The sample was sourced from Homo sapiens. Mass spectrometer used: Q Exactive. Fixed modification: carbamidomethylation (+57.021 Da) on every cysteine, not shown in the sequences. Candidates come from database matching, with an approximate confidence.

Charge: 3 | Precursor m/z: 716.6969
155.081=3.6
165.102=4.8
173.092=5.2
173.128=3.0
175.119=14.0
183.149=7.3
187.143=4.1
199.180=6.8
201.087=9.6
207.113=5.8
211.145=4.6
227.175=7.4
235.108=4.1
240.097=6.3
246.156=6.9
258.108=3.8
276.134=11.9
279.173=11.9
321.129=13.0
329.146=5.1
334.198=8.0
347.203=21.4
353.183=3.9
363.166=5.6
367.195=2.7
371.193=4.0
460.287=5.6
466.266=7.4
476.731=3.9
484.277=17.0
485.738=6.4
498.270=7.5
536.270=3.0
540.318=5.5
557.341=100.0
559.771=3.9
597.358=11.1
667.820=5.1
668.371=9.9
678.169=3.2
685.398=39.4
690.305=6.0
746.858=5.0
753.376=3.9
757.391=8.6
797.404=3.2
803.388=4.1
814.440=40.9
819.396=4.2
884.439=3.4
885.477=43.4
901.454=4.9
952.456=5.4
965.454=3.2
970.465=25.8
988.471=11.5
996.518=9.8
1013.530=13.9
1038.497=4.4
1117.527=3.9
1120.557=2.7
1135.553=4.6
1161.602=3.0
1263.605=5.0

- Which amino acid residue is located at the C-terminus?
  R (arginine).

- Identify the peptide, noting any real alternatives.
  * LPSSVLCGSSFQAEQPITAR - 0.99

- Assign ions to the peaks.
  {"internal-TA-H2O": 155.081, "y3-H2O 2+": 165.102, "internal-TA": 173.092, "y1": 175.119, "a2": 183.149, "internal-AE": 201.087, "internal-SF-CO": 207.113, "b2": 211.145, "internal-SF": 235.108, "internal-EQ-H2O": 240.097, "y2": 246.156, "internal-EQ": 258.108, "internal-FQ": 276.134, "y5 2+": 279.173, "internal-QAE": 329.146, "y6-H2O 2+": 334.198, "y3": 347.203, "internal-SFQ": 363.166, "b4-H2O": 367.195, "internal-PSSV": 371.193, "y4": 460.287, "b5-H2O": 466.266, "b5": 484.277, "y9-H2O 2+": 498.270, "y5-NH3": 540.318, "y5": 557.341, "b6": 597.358, "y6-NH3": 668.371, "y6": 685.398, "b7": 757.391, "y7-NH3": 797.404, "y8": 885.477, "b9": 901.454, "b10-H2O": 970.465, "b10": 988.471, "y9-NH3": 996.518, "y9": 1013.530, "b11-H2O": 1117.527, "b11": 1135.553, "b12": 1263.605}

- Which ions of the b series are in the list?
  b2, b5, b6, b7, b9, b10, b11 and b12.